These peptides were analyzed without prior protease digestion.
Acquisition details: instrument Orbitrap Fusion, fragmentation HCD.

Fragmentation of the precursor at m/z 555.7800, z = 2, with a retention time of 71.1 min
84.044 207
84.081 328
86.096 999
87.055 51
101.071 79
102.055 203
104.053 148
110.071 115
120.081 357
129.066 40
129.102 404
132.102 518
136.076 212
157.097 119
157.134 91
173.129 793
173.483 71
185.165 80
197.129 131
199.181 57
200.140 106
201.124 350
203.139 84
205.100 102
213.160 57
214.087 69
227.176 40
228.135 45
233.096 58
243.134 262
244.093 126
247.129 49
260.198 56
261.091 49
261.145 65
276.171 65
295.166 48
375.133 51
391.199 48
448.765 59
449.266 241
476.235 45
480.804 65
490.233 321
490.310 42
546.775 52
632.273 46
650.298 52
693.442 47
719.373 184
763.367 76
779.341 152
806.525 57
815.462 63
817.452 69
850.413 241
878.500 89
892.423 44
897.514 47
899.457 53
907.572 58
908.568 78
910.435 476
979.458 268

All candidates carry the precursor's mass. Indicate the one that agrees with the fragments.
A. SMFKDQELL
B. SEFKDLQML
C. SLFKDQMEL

C.

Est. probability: 99%
Ion assignments:
ion	m/z
y1 +L	132.102
y2 +E	261.145
y6	763.367
y7 +F	910.435
b2 +SL	201.124
b6	719.373
b7 +M	850.413
b8 +E	979.458
b8++	490.233
y2-H2O	243.134
y7-H2O	892.423
a2	173.129
parent-H2O++	546.775
internal-ME-CO	233.096
internal-DQ	244.093
internal-ME	261.091
internal-FK	276.171
internal-DQM	375.133
internal-FKD	391.199
immonium E-H2O	84.044
immonium K-NH3	84.081
immonium L/I	86.096
immonium Q	101.071
immonium E	102.055
immonium M	104.053
immonium F	120.081